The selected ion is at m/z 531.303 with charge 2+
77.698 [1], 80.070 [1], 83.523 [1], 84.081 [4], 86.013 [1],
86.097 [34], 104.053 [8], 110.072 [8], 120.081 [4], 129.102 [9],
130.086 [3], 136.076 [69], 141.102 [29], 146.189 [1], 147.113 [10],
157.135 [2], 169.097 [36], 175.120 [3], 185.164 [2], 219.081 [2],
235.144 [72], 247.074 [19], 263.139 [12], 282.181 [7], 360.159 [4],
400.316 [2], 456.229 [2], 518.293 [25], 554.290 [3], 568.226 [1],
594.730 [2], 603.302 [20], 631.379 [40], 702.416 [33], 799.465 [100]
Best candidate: YVPAIGQSVK - secure
Modified residues: none | Molecular formula: C49H80N12O14 | Share of listed intensity explained: 85% | Neutral mass: 1060.591 Da | Residues whose order the peaks leave open: Y1-V2, G6-V9
Annotation:
77.698 [1] unassigned, 80.070 [1] unassigned, 83.523 [1] unassigned, 84.081 [4] Imm-K-NH3, 86.013 [1] unassigned,
86.097 [34] Imm-L/I, 104.053 [8] unassigned, 110.072 [8] unassigned, 120.081 [4] unassigned, 129.102 [9] y1-H2O,
130.086 [3] y1-NH3, 136.076 [69] Imm-Y, 141.102 [29] int PA-CO, 146.189 [1] unassigned, 147.113 [10] y1,
157.135 [2] unassigned, 169.097 [36] int PA, 175.120 [3] unassigned, 185.164 [2] unassigned, 219.081 [2] unassigned,
235.144 [72] a2, 247.074 [19] unassigned, 263.139 [12] b2, 282.181 [7] int PAI, 360.159 [4] unassigned,
400.316 [2] unassigned, 456.229 [2] unassigned, 518.293 [25] y5, 554.290 [3] int PAIGQS, 568.226 [1] unassigned,
594.730 [2] unassigned, 603.302 [20] unassigned, 631.379 [40] y6, 702.416 [33] y7, 799.465 [100] y8

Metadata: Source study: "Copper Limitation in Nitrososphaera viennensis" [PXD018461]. The analysed material came from Nitrososphaera viennensis EN76. Conditions of this sample: strain: EN76; material: cells; treatment: copper limitation (TETA chelator); time: 13 days; extract: TRIzol protein extract. Enzyme: trypsin. What were the spectra measured on? Q Exactive Plus. The peak lists were processed by MaxQuant, which moves fragments of known charge to their 1+ m/z.